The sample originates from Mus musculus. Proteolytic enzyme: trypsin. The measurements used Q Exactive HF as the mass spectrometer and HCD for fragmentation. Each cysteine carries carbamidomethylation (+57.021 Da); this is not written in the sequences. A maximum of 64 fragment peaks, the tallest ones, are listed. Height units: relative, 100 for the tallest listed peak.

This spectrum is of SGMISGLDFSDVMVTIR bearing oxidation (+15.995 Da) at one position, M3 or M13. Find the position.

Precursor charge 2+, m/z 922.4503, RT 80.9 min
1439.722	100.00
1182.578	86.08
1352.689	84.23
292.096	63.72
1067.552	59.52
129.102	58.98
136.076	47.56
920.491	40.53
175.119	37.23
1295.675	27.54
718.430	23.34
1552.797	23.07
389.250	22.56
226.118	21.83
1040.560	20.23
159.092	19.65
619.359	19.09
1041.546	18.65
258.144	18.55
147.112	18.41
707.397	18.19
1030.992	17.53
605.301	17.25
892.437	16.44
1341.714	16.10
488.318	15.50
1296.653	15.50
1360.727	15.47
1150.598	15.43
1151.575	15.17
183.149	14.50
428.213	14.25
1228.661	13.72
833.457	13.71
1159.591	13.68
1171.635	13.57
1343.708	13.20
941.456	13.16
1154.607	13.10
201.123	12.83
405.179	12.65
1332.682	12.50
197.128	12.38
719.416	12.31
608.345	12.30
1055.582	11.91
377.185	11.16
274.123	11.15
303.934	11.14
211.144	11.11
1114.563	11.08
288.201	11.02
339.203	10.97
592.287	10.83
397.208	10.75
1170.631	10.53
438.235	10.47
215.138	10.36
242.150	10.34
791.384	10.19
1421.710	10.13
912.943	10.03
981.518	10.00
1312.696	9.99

What is seen for y10+ at 1182.578, y12+ at 1352.689 and y13+ at 1439.722 fits M3 and does not fit M13. The residue carrying it is M3: SGM(+15.99)ISGLDFSDVMVTIR.

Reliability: 99%
Matched peaks: 175.119 = y1+; 288.201 = y2+; 389.250 = y3+; 488.318 = y4+; 619.359 = y5+; 718.430 = y6+; 833.457 = y7+; 920.491 = y8+; 1067.552 = y9+; 1182.578 = y10+; 1295.675 = y11+; 1352.689 = y12+; 1439.722 = y13+; 1552.797 = y14+; 292.096 = b3+; 405.179 = b4+; 1421.710 = y13-H2O+; 428.213 = b5-CH4SO+; 377.185 = a4+; 197.128 = int(TI-H2O); 201.123 = int(IS); 215.138 = int(TI); 258.144 = int(ISG)